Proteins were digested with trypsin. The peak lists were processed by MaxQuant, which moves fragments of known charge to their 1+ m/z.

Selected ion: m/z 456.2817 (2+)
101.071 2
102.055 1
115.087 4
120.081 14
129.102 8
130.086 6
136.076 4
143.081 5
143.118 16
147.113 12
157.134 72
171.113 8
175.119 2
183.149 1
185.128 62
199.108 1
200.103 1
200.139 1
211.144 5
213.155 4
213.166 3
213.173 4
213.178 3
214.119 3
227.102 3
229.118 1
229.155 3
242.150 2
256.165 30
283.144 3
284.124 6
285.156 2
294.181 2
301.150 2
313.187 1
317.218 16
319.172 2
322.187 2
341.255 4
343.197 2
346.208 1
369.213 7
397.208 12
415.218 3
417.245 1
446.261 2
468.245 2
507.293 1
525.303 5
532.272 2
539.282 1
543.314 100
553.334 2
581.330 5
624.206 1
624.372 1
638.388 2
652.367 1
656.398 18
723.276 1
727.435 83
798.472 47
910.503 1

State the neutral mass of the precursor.
910.549 Da, found by subtracting 1.00728 from the m/z and multiplying the difference by 2.

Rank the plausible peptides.
LAALPEGLK 99%

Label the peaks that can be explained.
102.055 imm(E), 115.087 AA-CO internal, 129.102 y1-H2O, 130.086 y1-NH3, 143.081 AA internal, 143.118 GL-CO internal, 147.113 y1, 157.134 a2, 171.113 GL internal, 183.149 LP-CO internal, 185.128 b2, 199.108 PE-CO internal, 211.144 LP internal, 227.102 PE internal, 256.165 b3, 284.124 PEG internal, 317.218 y3, 397.208 LPEG internal, 446.261 y4, 525.303 y5-H2O, 543.314 y5, 624.372 a7, 638.388 y6-H2O, 652.367 b7, 656.398 y6, 727.435 y7, 798.472 y8

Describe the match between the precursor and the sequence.
From the calculated m/z, 456.2817, an error of +0.1 ppm follows.

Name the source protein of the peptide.
Hsp70-Hsp90 organizing protein 2 (LOC104240660, A0A1U7XSC4, Nicotiana sylvestris), residues 434 to 442 (shared; other genes: 2).

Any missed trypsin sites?
None present.